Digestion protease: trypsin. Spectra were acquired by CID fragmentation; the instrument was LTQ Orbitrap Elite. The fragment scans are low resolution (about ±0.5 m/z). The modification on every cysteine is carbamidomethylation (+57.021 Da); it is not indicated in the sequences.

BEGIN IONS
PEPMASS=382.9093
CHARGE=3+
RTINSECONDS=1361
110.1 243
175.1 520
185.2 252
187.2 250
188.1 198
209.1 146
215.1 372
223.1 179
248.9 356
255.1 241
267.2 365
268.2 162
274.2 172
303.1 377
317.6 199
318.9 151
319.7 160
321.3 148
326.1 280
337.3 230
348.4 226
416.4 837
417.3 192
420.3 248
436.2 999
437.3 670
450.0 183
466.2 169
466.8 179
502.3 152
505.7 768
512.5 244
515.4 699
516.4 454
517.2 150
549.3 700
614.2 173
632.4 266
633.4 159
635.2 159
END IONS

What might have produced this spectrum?
* HGLAGPVVIKR	99%

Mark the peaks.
{"y1+": 175.1, "y2+": 303.1, "y3+": 416.4, "y4+": 515.4, "y8++": 420.3, "y10++": 505.7, "b5+": 436.2, "b6++": 267.2, "b7+": 632.4, "Imm-H": 110.1, "y3+ iso1": 417.3}

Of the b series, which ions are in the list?
b5, b6 and b7.

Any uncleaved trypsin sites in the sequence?
Yes, 1; the enzyme did not cut after K10.

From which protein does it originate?
Serine/threonine kinase family protein (MXAN_4371, Q1D479, Myxococcus xanthus), residues 57 to 67.